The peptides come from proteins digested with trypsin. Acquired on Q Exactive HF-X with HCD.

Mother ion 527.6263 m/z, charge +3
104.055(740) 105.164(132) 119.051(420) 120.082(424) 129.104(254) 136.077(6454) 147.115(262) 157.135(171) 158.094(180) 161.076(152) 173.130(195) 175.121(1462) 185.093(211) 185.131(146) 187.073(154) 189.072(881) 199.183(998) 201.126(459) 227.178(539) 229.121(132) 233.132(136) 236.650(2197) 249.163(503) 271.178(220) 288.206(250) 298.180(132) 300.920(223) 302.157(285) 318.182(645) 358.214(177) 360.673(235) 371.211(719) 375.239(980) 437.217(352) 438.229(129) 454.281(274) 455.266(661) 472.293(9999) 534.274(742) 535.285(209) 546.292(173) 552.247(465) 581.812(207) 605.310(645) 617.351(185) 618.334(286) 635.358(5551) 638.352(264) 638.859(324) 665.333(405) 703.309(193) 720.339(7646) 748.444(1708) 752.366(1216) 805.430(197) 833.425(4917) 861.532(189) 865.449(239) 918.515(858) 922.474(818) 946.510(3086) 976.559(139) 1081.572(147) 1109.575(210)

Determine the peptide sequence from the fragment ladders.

The neutral mass of the precursor (m/z 527.6263, 3+) is 1579.857 Da.

y ions: C-terminus first, starting mass water plus a proton (19.018):
y1 175.121: +156.103 = R
y2 288.206: +113.085 = L/I
y3 375.239: +87.033 = S
y4 472.293: +97.054 = P
y5 635.358: +163.065 = Y
y6 748.444: +113.086 = L/I
y7 861.532: +113.088 = L/I
y8 976.559: +115.027 = D
From the final y ion to the whole peptide (MH+): 604.31 = an unread stretch

b ions: N-terminus first, starting mass one proton (1.007):
b 371.211: +370.204 = an unread stretch
b 534.274: +163.063 = Y
b 605.310: +71.036 = A
b 720.339: +115.029 = D
b 833.425: +113.086 = L/I
b 946.510: +113.085 = L/I
b 1109.575: +163.065 = Y

Putting the steps together: <gap 370.204>YADLLYPSLR. This is not a full sequence. Mass does not tell L from I, so L stands for either.

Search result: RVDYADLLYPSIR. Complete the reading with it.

RVD accounts for the 370.204 gap (calc. 370.196).
Whole peptide: calculated 1579.836 Da, measured 1579.857.

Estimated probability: 0.99
Fragment ions: 120.082 b_2-NH3++; 136.077 Imm-Y; 158.094 y_1-NH3+; 173.130 int(SI-CO); 175.121 y_1+; 185.093 int(PS); 187.073 int(AD); 199.183 int(LL-CO); 201.126 int(SI); 227.178 int(LL); 229.121 int(DL); 236.650 y_4++; 271.178 y_2-NH3+; 288.206 y_2+; 298.180 int(PSI); 318.182 y_5++; 358.214 y_3-NH3+; 360.673 b_6++; 371.211 b_3+; 375.239 y_3+; 454.281 y_4-H2O+; 455.266 y_4-NH3+; 472.293 y_4+; 534.274 b_4+; 605.310 b_5+; 617.351 y_5-H2O+; 618.334 y_5-NH3+; 635.358 y_5+; 703.309 b_6-NH3+; 720.339 b_6+; 748.444 y_6+; 805.430 a_7+; 833.425 b_7+; 861.532 y_7+; 918.515 a_8+; 946.510 b_8+; 976.559 y_8+; 1109.575 b_9+
Probable co-eluting peptide: MGLSLDFDR (2+, m/z 527.26): 189.072 b_2+; 302.157 b_3+; 437.217 y_3+; 552.247 y_4+; 665.333 y_5+; 752.366 y_6+; 865.449 y_7+; 922.474 y_8+